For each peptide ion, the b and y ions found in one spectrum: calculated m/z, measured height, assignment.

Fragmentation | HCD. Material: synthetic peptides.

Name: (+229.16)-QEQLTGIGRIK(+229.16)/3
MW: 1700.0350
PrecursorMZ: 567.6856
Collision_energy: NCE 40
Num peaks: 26
323.234 3 y3++
351.745 5 y4++
358.229 47 b1+
376.276 83 y1+
408.287 5 y5++
436.798 10 y6++
487.271 52 b2+
489.360 62 y2+
543.863 8 y8++
606.849 27 b9++
607.893 33 y9++
615.330 100 b3+
645.461 3 y3+
663.391 14 b10++
672.414 57 y10++
702.482 11 y4+
728.414 43 b4+
829.462 21 b5+
872.588 21 y6+
886.483 55 b6+
973.636 30 y7+
999.567 10 b7+
1056.589 8 b8+
1086.720 18 y8+
1214.778 11 y9+
1343.821 14 y10+

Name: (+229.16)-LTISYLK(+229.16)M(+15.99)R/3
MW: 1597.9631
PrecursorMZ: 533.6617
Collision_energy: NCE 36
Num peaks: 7
175.119 75 y1+
343.254 50 b1+
444.302 50 b2+
557.386 50 b3+
639.415 100 b7++
644.418 75 b4+
807.481 50 b5+

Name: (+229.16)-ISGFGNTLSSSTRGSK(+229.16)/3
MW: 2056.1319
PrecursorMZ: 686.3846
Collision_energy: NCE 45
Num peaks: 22
343.254 96 b1+
376.276 91 y1+
389.243 5 y5++
430.286 39 b2+
463.308 32 y2+
487.308 64 b3+
519.791 6 y8++
520.329 100 y3+
634.376 51 b4+
691.398 81 b5+
712.389 9 y12++
805.441 93 b6+
814.434 15 y14++
857.950 21 y15++
906.488 45 b7+
951.542 35 y7+
1019.572 9 b8+
1038.574 36 y8+
1106.604 8 b9+
1151.658 20 y9+
1252.706 16 y10+
1423.770 17 y12+

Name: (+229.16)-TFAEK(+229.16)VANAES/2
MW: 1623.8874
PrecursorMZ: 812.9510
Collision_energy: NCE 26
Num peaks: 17
331.218 15 b1+
478.286 6 b2+
518.316 6 b5++
549.323 5 b3+
567.850 22 b6++
603.368 31 b7++
660.390 50 b8++
678.366 12 b4+
695.908 38 b9++
760.430 100 b10++
947.536 11 y7+
1035.624 4 b5+
1076.578 6 y8+
1134.692 4 b6+
1147.616 5 y9+
1205.729 5 b7+
1294.684 12 y10+

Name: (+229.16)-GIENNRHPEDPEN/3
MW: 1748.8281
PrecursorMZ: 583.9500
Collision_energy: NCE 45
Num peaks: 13
133.061 61 y1+
262.103 5 y2+
287.192 31 b1+
359.156 12 y3+
400.276 41 b2+
457.256 100 b6++
525.786 41 b7++
529.318 36 b3+
638.833 18 b9++
643.361 22 b4+
696.347 36 b10++
757.404 28 b5+
913.505 11 b6+

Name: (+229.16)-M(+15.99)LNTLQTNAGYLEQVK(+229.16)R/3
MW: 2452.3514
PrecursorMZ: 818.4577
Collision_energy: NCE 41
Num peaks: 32
175.119 100 y1+
266.692 5 y2++
316.226 4 y3++
377.206 33 b1+
380.256 29 y4++
444.777 7 y5++
490.290 24 b2+
501.319 17 y6++
532.377 22 y2+
582.851 8 y7++
604.333 25 b3+
611.361 19 y8++
631.445 13 y3+
646.880 14 y9++
703.901 23 y10++
705.380 53 b4+
759.504 30 y4+
818.454 74 y12++
874.996 19 y13++
888.546 32 y5+
925.520 7 y14++
946.523 7 b6+
982.542 7 y15++
1001.630 32 y6+
1039.084 4 y16++
1164.694 16 y7+
1221.715 46 y8+
1292.752 28 y9+
1406.795 26 y10+
1507.843 26 y11+
1635.902 12 y12+
1748.986 4 y13+

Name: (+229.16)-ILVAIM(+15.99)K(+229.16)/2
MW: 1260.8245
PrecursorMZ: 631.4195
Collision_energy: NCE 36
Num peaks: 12
343.254 100 b1+
376.276 29 y1+
456.338 95 b2+
523.311 11 y2+
555.407 74 b3+
626.444 68 b4+
636.395 14 y3+
707.432 24 y4+
739.528 51 b5+
806.501 17 y5+
886.563 3 b6+
919.585 23 y6+

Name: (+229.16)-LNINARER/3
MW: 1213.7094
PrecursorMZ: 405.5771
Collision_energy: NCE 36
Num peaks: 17
175.119 58 y1+
266.154 6 y4++
304.162 16 y2+
323.175 3 y5++
343.254 41 b1+
379.717 5 y6++
436.738 17 y7++
456.285 9 b6++
457.297 100 b2+
460.263 1 y3+
531.300 11 y4+
570.381 15 b3+
645.343 6 y5+
684.424 7 b4+
755.461 3 b5+
758.427 3 y6+
872.470 4 y7+

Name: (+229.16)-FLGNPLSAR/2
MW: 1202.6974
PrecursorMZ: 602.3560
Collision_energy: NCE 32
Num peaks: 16
175.119 49 y1+
246.156 6 y2+
333.188 6 y3+
377.239 41 b1+
446.272 1 y4+
490.323 21 b2+
543.325 19 y5+
547.344 15 b3+
657.368 6 y6+
661.387 100 b4+
714.389 31 y7+
758.440 4 b5+
827.473 38 y8+
871.524 18 b6+
958.556 15 b7+
1029.593 12 b8+

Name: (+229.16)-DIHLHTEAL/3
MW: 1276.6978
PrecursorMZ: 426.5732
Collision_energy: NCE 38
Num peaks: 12
132.102 46 y1+
203.139 11 y2+
298.174 25 b3++
345.197 57 b1+
354.716 5 b4++
423.245 27 b5++
458.281 51 b2+
473.769 8 b6++
538.290 6 b7++
573.809 2 b8++
595.340 100 b3+
708.424 57 b4+

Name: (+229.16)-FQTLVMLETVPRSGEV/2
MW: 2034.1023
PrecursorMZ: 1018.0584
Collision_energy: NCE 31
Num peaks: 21
377.239 83 b1+
505.297 58 b2+
606.345 50 b3+
644.336 67 y6+
719.429 75 b4+
743.405 25 y7+
818.497 100 b5+
822.971 33 b12++
844.452 75 y8+
949.538 42 b6+
959.519 92 b15++
973.495 42 y9+
1062.622 25 b7+
1086.579 25 y10+
1191.665 42 b8+
1217.620 83 y11+
1292.712 25 b9+
1316.688 42 y12+
1429.772 33 y13+
1530.820 33 y14+
1658.878 17 y15+

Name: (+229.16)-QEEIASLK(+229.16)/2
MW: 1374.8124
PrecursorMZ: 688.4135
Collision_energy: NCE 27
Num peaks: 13
358.229 93 b1+
376.276 100 y1+
487.271 71 b2+
489.360 27 y2+
576.392 54 y3+
616.314 76 b3+
647.429 73 y4+
729.398 59 b4+
760.513 44 y5+
800.435 30 b5+
887.467 16 b6+
889.556 32 y6+
1018.598 34 y7+

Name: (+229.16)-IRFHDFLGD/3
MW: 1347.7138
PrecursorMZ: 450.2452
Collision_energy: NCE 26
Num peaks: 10
134.045 28 y1+
191.066 25 y2+
304.150 1 y3+
392.245 2 b4++
449.758 96 b5++
523.293 100 b6++
579.835 49 b7++
608.345 42 b8++
898.510 1 b5+
1045.578 3 b6+

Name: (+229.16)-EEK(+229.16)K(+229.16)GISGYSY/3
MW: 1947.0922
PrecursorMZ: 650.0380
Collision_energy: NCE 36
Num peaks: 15
182.081 85 y1+
269.113 59 y2+
359.213 27 b1+
423.260 12 b3++
488.255 32 b2+
601.889 14 b4++
630.400 25 b5++
686.942 33 b6++
730.458 32 b7++
730.929 30 y9++
758.969 100 b8++
795.451 29 y10++
840.500 49 b9++
884.016 19 b10++
1103.593 14 y8+